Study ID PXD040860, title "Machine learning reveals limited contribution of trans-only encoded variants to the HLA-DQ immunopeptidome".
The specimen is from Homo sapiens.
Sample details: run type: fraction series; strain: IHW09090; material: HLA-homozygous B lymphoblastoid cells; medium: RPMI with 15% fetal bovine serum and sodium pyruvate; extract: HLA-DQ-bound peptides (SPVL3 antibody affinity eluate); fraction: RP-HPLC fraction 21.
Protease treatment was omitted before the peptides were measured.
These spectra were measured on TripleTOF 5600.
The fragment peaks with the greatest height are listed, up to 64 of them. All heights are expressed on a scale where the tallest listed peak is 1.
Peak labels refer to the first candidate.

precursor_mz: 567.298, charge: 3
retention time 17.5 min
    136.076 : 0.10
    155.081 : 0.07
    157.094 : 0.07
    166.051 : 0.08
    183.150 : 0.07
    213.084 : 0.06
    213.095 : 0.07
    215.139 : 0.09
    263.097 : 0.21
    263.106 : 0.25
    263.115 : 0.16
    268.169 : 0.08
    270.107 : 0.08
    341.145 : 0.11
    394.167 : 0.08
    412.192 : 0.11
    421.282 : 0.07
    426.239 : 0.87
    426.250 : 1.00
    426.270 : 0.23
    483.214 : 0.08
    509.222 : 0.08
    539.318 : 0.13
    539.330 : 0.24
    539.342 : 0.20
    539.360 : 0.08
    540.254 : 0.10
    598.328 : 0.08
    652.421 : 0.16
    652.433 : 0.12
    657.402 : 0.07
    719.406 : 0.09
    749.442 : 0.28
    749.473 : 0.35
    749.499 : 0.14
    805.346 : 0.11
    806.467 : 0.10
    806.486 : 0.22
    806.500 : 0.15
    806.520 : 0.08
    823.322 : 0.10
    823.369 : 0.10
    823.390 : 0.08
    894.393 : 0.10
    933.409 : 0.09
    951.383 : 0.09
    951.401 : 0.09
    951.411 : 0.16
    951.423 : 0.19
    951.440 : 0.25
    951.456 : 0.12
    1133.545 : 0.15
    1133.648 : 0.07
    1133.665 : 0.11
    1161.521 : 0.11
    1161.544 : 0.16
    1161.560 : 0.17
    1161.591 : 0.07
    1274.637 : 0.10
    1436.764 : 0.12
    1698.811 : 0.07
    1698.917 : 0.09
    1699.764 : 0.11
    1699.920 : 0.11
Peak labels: 270.11: int. GPD; 341.15: b4; 394.17: b5-H2O; 421.28: int. PLLP; 426.25: y4; 483.21: b6; 539.33: y5; 652.42: y6; 749.47: y7; 805.35: b10-H2O; 806.49: y8; 823.37: b10; 894.39: b11; 933.41: b12-H2O; 951.41: b12; 1161.56: b14; 1274.64: b15
Peptide: AGPDAAGPDAAGPLLPGRP, 0.90
Mods: none
Calculated mass: 1698.8689 Da
Intensity explained: 34%
Bonds covered: 8 of 18
Taxon: Homo sapiens
Precursor neutral mass: 1698.872 Da
Order taken from the database: A1-D4, G7-A10, P16-P19